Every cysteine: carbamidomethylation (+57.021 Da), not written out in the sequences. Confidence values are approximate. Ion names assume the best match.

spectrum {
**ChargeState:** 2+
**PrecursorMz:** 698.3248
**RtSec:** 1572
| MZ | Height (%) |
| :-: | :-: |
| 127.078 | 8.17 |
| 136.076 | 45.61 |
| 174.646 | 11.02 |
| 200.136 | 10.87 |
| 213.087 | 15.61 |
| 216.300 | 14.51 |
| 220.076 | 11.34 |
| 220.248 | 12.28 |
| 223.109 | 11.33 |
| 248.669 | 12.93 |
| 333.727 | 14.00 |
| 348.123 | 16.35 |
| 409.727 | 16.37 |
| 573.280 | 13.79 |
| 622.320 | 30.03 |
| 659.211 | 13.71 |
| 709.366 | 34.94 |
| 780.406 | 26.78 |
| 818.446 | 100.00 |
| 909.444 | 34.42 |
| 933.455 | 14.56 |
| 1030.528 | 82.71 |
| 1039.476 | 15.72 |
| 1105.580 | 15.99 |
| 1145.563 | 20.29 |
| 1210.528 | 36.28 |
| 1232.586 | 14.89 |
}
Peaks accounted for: 622.320: y6, 818.446: y8 +PV, 409.727: y8(2+), 1030.528: y10 +PN[+0.9840], 1145.563: y11 +D, 573.280: y11(2+), 1232.586: y12 +S, 348.123: b3-18, 223.109: a2, 213.087: int DP, 136.076: Imm-Y
Top hit: YSDPN[+0.9840]PVGTGPYK [near certain, 98%]
Modified residues: deamidation on N5
Calculated mass: 1394.6354 Da
Precursor error: -0.3 ppm
Explained intensity: 56%
Backbone bonds with an ion: 5 of 12
Protein's organism: Ferrimicrobium acidiphilum
Observed mass: 1394.635 Da
Residues whose order the peaks leave open: P4-N5, P6-V7, G8-K13

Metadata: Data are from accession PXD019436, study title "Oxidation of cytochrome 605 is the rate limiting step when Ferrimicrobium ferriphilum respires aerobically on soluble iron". The sample under study is from Ferrimicrobium acidiphilum DSM 19497. The sample: strain: DSM 19497; material: cells. Proteins were subjected to digestion with trypsin. The spectra come from Orbitrap Fusion, and fragmentation was by HCD.